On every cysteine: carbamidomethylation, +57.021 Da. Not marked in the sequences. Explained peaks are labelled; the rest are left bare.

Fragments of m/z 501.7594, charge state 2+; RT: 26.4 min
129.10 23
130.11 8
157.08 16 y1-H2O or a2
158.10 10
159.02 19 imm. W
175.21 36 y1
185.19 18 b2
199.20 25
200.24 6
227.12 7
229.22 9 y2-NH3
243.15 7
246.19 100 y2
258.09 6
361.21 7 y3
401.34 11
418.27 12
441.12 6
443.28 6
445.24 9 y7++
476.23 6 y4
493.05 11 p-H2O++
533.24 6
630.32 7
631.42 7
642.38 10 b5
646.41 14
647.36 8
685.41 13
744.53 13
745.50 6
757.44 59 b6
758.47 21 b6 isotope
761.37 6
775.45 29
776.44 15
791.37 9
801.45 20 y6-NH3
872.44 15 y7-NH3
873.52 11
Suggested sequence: LAWRDDAR
ID confidence: 99%
Mods: none
Formula: C43H67N15O13
Calculated monoisotopic mass: 1001.5043 Da
Mass error: -0.0 ppm
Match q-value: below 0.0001
Source protein: Phosphoglycerate mutase (MSMEI_4467, I7GCI6)
Location: 107-114
Neutral mass: 1001.504 Da
Order taken from the database: W3-R4

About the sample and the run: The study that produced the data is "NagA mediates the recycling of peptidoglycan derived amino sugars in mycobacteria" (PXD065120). Taxonomy: Mycolicibacterium smegmatis. Conditions of this sample: material: whole cells; medium: Middlebrook 7H9; time: mid-exponential phase (OD600 0.8); genotype: wild type. Digestion was done with trypsin. The mass spectrometer used for acquisition was Orbitrap Fusion. Expect fragment mass errors of up to 0.5 m/z.